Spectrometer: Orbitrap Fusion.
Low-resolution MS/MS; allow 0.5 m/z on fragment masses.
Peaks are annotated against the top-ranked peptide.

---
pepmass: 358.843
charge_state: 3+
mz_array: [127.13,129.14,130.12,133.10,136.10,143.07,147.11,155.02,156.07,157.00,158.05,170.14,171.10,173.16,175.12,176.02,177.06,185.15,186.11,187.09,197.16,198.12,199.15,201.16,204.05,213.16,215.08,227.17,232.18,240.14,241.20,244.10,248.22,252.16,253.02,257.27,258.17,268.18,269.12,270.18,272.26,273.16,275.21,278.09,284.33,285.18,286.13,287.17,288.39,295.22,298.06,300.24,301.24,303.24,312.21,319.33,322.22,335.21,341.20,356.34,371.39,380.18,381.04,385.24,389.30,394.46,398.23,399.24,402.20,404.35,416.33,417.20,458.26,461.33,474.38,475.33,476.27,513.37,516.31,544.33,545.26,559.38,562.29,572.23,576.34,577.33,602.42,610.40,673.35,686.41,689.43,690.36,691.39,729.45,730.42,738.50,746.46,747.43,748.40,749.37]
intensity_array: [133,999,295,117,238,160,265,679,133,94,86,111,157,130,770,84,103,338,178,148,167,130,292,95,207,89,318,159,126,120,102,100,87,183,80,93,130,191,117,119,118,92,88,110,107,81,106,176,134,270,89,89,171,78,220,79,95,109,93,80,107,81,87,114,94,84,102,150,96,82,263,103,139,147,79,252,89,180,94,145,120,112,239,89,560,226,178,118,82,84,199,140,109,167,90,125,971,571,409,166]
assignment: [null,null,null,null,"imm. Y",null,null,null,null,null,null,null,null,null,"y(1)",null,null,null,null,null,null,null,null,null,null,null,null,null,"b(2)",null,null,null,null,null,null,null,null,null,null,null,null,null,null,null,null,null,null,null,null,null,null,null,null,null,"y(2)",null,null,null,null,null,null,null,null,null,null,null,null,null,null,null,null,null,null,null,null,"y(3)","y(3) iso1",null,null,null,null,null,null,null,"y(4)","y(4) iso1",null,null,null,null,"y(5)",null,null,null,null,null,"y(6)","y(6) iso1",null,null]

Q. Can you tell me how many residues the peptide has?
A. The peptide is 9 residues long.

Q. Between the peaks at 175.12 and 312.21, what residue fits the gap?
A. The gap comes to 137.09. The residue that fits is histidine (H), residue mass 137.06.

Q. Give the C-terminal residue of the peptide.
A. Residue: arginine (R).

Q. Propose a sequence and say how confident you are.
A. AC(cam)PGLTYHR (confidence 99%)

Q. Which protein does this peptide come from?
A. Paladin (PALD1, Q9ULE6), residues 616 to 624.